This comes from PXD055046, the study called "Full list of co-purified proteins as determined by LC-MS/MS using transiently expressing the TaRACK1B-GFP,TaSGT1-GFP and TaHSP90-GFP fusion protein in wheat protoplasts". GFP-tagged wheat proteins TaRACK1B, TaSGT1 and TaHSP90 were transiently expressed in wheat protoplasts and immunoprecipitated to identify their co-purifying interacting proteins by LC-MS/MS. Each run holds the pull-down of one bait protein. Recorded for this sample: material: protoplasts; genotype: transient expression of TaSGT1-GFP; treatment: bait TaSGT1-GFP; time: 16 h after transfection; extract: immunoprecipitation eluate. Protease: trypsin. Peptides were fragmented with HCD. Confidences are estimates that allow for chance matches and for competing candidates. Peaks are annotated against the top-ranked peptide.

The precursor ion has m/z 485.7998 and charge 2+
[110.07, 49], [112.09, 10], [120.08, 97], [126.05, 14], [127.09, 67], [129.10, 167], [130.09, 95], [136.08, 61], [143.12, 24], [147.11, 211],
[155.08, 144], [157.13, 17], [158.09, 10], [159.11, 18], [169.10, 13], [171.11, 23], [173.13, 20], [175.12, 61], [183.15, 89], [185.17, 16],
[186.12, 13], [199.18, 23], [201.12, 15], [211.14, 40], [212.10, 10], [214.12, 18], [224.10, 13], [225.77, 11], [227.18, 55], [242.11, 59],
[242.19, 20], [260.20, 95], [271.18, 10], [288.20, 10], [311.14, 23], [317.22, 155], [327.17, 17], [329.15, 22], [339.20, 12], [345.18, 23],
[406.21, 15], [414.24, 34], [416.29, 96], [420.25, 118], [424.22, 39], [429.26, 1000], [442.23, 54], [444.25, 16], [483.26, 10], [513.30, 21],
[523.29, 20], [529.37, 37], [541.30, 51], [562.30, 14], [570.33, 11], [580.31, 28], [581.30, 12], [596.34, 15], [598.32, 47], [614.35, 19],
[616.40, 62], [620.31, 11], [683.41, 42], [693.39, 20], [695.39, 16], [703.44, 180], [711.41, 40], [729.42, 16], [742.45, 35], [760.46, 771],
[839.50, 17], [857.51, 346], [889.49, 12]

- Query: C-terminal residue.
  The residue is lysine (K).

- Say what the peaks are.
  y1 +K (147.11), y2 +L (260.20), y3 +G (317.22), y4 +V (416.29), y5 +L (529.37), y6 +S (616.40), y7 +S (703.44), y8 +G (760.46), y9 +P (857.51), y9++ (429.26), b2 +IP (211.14), b5 +GSS (442.23), b8 +LVG (711.41), y1-H2O (129.10), y1-NH3 (130.09), y2-H2O (242.19), y8-H2O (742.45), y9-H2O (839.50), y9-H2O++ (420.25), b5-H2O (424.22), b8-H2O (693.39), a2 (183.15), a5 (414.24), a8 (683.41), internal-PG-CO (127.09), internal-GL-CO (143.12), internal-PG (155.08), internal-GL (171.11), internal-SL-CO (173.13), internal-SL (201.12), internal-PGS-H2O (224.10), internal-PGS (242.11), internal-PGSS (329.15), internal-GSSL (345.18), internal-PGSSLV (541.30)

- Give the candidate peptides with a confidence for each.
  IPGSSLVGLK - 99%

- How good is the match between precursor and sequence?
  The expected m/z is 485.8002, making the error -0.9 ppm.

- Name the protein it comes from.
  isoleucine--tRNA ligase (A0A3B6KS96), residues 310 to 319 (other genes whose proteins hold it: 8).

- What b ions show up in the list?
  b2, b5 and b8.